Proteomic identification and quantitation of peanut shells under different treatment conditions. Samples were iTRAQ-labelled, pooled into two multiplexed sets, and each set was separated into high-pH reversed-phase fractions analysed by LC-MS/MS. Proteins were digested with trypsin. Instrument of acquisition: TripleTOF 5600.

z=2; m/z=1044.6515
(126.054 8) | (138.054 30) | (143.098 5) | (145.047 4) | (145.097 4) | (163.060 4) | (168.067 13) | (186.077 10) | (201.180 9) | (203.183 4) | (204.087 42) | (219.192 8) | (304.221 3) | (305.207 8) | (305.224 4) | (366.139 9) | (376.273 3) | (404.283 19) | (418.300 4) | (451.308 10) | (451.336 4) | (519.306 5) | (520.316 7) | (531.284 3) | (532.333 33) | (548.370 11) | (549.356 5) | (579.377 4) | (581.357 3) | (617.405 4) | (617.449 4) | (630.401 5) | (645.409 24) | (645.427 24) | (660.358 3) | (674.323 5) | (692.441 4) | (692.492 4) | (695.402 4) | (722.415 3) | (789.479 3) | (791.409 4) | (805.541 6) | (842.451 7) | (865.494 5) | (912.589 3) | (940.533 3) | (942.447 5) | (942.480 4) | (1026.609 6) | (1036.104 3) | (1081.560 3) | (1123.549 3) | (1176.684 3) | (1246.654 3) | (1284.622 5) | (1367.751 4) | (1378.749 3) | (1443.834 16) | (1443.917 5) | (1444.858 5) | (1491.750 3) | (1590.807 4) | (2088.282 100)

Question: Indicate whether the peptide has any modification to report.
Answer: Yes, the peptide has an iTRAQ 8-plex tag on the N-terminus and an iTRAQ 8-plex tag on K13.

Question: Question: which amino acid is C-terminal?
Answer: Lysine, symbol K.

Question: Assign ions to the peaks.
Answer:
- y2 +QK(+304.21), 579.377
- y4 +LL, 805.541
- y7 +NQE, 1176.684
- y10 +PGL, 1443.834
- y10 2+, 722.415
- b1 +(+304.21)-V, 404.283
- b2 +Q, 532.333
- b3 +L, 645.427
- b6 +PGL, 912.589
- b7 +N, 1026.609
- parent-NH3 2+, 1036.104

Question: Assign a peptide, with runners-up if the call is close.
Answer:
1. (+304.21)-VQLPGLNQELLQK(+304.21) (confidence 99%)

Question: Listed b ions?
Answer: b1, b2, b3, b6 and b7.

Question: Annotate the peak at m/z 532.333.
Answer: At m/z 532.333 the ion is b2, which denotes the first 2 residues (VQ), charge 1+.

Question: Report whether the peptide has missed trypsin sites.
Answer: None were missed.